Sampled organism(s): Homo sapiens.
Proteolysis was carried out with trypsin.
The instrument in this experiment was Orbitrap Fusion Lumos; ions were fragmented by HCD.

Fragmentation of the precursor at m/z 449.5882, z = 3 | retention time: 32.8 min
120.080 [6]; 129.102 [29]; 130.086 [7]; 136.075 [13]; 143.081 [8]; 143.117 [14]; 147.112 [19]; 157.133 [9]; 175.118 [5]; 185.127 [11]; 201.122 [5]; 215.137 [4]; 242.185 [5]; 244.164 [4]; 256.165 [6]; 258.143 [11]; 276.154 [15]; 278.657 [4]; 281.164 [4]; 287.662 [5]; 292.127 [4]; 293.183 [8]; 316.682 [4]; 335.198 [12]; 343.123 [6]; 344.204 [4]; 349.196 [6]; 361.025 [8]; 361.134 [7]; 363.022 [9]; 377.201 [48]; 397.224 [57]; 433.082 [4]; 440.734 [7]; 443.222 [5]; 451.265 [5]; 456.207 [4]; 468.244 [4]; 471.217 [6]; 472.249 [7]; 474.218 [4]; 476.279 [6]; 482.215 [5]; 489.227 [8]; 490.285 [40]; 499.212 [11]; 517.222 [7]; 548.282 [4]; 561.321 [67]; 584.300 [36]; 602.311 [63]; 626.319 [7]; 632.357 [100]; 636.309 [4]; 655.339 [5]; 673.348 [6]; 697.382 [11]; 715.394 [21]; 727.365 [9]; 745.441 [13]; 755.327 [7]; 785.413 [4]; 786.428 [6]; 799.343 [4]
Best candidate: LKSDGTIAAITEK [99%]
PTMs: none; Elemental formula: C58H103N15O21; Theoretical neutral mass: 1345.7453 Da; Precursor error: -1.9 ppm; Explained intensity: 65%; Bond coverage: 8 of 12; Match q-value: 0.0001; Organism: Homo sapiens; Precursor neutral mass: 1345.743 Da; Order taken from the database: L1-K2, S3-T6
Peak labels: 632.357 is y6+, 561.321 is y5+, 602.311 is b6+, 377.201 is y3+, 490.285 is y4+, 584.300 is b6-H2O+, 129.102 is y1-H2O+, 715.394 is b7+, 147.112 is y1+, 276.154 is y2+, 745.441 is y7+, 258.143 is y2-H2O+, 185.127 is IA internal, 697.382 is b7-H2O+, 157.133 is IA-CO internal, 143.081 is AA internal, 130.086 is y1-NH3+, 361.134 is SDGT internal, 349.196 is b7-H2O++, 786.428 is b8+, 256.165 is IAA internal, 242.185 is b2+, 281.164 is y5++, 215.137 is TI internal, 316.682 is y6++